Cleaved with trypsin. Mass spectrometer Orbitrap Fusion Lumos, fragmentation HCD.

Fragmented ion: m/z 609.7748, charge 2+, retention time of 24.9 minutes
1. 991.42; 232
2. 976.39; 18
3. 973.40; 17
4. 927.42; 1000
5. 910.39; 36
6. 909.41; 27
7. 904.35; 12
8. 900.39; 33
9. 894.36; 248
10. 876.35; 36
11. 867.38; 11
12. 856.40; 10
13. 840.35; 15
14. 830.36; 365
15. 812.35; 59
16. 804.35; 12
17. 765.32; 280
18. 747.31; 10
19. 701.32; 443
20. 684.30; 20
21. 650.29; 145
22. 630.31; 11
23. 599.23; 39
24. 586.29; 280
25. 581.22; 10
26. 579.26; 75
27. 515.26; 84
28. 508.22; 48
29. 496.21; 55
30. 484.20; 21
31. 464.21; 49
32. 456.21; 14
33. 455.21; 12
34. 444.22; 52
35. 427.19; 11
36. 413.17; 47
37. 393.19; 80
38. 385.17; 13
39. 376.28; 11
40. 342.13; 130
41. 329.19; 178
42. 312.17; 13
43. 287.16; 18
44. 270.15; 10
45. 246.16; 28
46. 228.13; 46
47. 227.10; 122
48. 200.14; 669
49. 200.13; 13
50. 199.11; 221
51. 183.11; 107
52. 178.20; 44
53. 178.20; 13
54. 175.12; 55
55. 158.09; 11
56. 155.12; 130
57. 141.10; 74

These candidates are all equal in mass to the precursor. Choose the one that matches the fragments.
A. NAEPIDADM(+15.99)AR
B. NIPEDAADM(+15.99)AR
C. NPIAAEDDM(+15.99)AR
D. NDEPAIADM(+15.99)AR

Final answer: B, NIPEDAADM(+15.99)AR.

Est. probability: 0.99
Explained peaks: 158.09 [y1-NH3], 175.12 [y1], 200.14 [a2], 228.13 [b2], 246.16 [y2], 329.19 [y3-CH4SO], 342.13 [internal PED], 393.19 [y3], 413.17 [internal PEDA], 444.22 [y4-CH4SO], 464.21 [y9-CH4SO 2+], 484.20 [internal PEDAA], 496.21 [y9 2+], 508.22 [y4], 515.26 [y5-CH4SO], 579.26 [y5], 586.29 [y6-CH4SO], 599.23 [internal PEDAAD], 650.29 [y6], 701.32 [y7-CH4SO], 747.31 [y7-H2O], 765.32 [y7], 830.36 [y8-CH4SO], 876.35 [y8-H2O], 894.36 [y8], 927.42 [y9-CH4SO], 991.42 [y9]